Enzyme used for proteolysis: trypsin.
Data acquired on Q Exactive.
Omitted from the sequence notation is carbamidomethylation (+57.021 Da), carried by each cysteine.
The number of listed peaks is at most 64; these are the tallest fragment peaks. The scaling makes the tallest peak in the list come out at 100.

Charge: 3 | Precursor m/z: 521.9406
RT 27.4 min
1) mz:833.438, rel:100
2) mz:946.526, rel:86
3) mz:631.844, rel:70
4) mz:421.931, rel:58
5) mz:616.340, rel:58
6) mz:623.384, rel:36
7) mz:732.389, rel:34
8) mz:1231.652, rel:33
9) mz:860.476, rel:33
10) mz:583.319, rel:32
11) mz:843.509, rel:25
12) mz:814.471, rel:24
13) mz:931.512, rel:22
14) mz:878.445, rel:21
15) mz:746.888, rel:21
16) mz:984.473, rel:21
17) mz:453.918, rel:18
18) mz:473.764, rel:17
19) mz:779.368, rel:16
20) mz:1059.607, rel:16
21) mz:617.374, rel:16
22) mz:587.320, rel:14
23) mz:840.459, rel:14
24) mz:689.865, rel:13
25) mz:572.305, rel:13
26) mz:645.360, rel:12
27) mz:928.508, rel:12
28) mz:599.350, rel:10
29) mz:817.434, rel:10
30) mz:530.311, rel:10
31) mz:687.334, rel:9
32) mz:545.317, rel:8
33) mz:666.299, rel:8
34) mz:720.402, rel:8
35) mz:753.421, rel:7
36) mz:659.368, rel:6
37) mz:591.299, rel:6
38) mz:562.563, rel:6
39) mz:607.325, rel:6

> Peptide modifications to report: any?
No, nothing to report.

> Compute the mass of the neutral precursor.
Neutral mass: 1562.800 Da; formula: (m/z − 1.00728) × 3.

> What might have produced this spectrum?
AGGFGDILTDQKVDK
Est. probability: 99%

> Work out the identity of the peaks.
473.76 y8(2+) | 530.31 y9(2+) | 599.35 y5-H2O | 607.33 y11-H2O(2+) | 689.87 y12(2+) | 732.39 y6 | 746.89 y14(2+) | 833.44 y7 | 928.51 y8-H2O | 946.53 y8 | 1059.61 y9 | 1231.65 y11

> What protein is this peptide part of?
6-phosphogluconate dehydrogenase, decarboxylating 2 (PGD2, Q9FWA3), residues 311 to 325.

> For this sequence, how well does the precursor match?
The error is +3.8 ppm, given a calculated m/z of 521.9386.

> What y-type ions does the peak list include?
y6, y7, y8, y9, y11, y12 and y14.

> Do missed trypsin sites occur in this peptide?
1 skipped, after K12.